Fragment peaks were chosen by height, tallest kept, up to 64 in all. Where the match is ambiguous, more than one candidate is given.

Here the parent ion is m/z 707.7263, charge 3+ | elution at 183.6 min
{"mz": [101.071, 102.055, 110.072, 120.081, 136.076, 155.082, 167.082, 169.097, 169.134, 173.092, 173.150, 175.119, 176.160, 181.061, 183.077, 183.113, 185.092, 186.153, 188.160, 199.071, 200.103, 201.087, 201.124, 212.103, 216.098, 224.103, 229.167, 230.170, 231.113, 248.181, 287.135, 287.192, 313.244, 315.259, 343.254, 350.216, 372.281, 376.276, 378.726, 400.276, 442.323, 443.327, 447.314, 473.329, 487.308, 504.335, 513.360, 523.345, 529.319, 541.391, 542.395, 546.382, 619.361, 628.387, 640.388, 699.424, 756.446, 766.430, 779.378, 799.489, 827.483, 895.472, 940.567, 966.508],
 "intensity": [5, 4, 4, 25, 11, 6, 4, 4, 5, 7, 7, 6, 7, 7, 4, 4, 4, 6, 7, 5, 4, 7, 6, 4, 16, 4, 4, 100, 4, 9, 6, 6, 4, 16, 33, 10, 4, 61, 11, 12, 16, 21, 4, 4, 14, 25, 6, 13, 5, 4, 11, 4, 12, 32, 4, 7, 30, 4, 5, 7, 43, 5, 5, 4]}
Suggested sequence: [TMT6plex]-GLLDAGAISQAEFDQK[TMT6plex] (0.99)
Modifications: a TMT 6/10/11-plex tag on the N-terminus and a TMT 6/10/11-plex tag on K16; Monoisotopic mass: 2120.1519 Da; Mass error: +2.4 ppm; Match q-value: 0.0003; Source protein: SHOCT domain-containing protein (EMIHUDRAFT_441326, R1FF64); Residues: 249-264; Organism: Emiliania huxleyi; Precursor neutral mass: 2120.157 Da; Residues whose order the peaks leave open: S9-Q10
Peak annotations:
| m/z | ion |
|---|---|
| 101.071 | immonium Q |
| 102.055 | immonium E |
| 120.081 | immonium F |
| 173.092 | int. AE-CO |
| 183.077 | int. AE-H2O |
| 183.113 | int. IS-H2O |
| 200.103 | int. QA |
| 201.087 | int. AE |
| 201.124 | int. IS |
| 216.098 | int. SQ |
| 230.170 | whole tag |
| 287.135 | int. SQA |
| 287.192 | b1 |
| 372.281 | a2 |
| 376.276 | y1 |
| 400.276 | b2 |
| 487.308 | y2-NH3 |
| 504.335 | y2 |
| 513.360 | b3 |
| 619.361 | y3 |
| 628.387 | b4 |
| 699.424 | b5 |
| 756.446 | b6 |
| 766.430 | y4 |
| 799.489 | a7 |
| 827.483 | b7 |
| 895.472 | y5 |
| 940.567 | b8 |
| 966.508 | y6 |

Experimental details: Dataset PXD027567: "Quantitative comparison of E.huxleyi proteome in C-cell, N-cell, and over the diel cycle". Species of origin: Emiliania huxleyi. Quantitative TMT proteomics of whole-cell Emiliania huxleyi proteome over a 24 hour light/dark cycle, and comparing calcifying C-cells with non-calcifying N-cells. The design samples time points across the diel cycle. Enzymatic digestion was performed using trypsin. MS/MS on Q Exactive HF, fragmentation by HCD.